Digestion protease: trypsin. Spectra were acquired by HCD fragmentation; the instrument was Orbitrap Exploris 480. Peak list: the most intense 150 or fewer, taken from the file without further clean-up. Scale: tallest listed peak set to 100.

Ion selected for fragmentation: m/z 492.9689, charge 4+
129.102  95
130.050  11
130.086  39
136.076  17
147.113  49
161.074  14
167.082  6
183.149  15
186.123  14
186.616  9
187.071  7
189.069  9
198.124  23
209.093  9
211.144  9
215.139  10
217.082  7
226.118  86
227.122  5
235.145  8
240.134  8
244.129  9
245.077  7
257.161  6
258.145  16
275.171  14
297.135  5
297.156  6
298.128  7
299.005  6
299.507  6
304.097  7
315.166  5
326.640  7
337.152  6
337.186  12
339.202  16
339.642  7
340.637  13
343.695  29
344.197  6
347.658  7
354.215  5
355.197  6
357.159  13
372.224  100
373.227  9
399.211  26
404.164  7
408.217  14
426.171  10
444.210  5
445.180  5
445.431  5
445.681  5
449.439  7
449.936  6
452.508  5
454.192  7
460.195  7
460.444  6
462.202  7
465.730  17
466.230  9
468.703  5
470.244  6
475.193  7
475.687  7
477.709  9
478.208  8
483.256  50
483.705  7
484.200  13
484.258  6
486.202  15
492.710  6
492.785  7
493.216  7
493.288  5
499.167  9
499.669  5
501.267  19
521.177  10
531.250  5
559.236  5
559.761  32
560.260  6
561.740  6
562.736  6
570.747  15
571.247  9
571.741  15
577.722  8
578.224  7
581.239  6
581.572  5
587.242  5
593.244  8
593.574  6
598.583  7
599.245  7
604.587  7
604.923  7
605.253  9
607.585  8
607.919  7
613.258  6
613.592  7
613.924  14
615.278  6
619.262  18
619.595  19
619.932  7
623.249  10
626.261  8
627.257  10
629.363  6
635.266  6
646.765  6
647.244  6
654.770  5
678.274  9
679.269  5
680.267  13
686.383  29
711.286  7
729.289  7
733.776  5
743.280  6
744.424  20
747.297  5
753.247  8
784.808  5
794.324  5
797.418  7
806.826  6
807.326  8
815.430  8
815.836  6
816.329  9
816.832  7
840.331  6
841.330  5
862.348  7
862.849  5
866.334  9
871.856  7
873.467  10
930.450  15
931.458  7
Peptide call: LPQMETEGMDEGKEPQK with a sodium ion in place of a proton (+21.982 Da); the site is not settled
ID confidence: 90%
Observed mass: 1967.846 Da
Assigned peaks: 147.113 is y1 | 275.171 is y2 | 372.224 is y3 | 186.616 is y3(2+) | 501.267 is y4 | 629.363 is y5 | 686.383 is y6 | 343.695 is y6(2+) | 815.430 is y7 | 408.217 is y7(2+) | 930.450 is y8 | 465.730 is y8(2+) | 531.250 is y9(2+) | 559.761 is y10(2+) | 815.836 is y14(2+) | 619.262 is y16(3+) | 211.144 is b2 | 339.202 is b3 | 470.244 is b4 | 129.102 is y1-18 | 130.086 is y1-17 | 257.161 is y2-18 | 258.145 is y2-17 | 354.215 is y3-18 | 355.197 is y3-17 | 483.256 is y4-18 | 797.418 is y7-18 | 399.211 is y7-18(2+) | 626.261 is y11-18(2+) | 806.826 is y14-18(2+) | 807.326 is y14-17(2+) | 183.149 is a2 | 161.074 is internal GM-28 | 186.123 is internal GK | 187.071 is internal EG | 189.069 is internal GM | 198.124 is internal PQ-28 | 217.082 is internal DE-28 | 226.118 is internal PQ | 245.077 is internal DE | 297.156 is internal EGK-18 | 304.097 is internal GMD | 315.166 is internal EGK | 357.159 is internal PQM | 444.210 is internal EGKE | 486.202 is internal PQME | 227.122 is internal PQ isotope | 344.197 is y6(2+) isotope | 373.227 is y3 isotope | 466.230 is y8(2+) isotope | 484.258 is y4-18 isotope | 560.260 is y10(2+) isotope | 619.595 is y16(3+) isotope | 619.932 is y16(3+) 2nd isotope | 931.458 is y8 isotope